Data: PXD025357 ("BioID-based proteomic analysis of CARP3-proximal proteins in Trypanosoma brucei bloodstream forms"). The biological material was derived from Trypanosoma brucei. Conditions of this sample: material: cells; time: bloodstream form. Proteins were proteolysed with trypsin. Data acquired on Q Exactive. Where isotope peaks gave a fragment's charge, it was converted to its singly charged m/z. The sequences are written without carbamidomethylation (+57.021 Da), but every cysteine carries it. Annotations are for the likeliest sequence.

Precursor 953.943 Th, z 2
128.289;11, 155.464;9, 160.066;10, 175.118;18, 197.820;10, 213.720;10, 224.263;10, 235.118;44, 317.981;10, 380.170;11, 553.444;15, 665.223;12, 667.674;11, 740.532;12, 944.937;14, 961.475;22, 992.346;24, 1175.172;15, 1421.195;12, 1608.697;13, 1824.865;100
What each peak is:
  175.118 y1
  961.475 y8
  235.118 b2
  380.170 b3-H2O
  944.937 precursor-H2O++
Matches:
  HPYM(+15.99)TSNVPTDTLCVR - 60%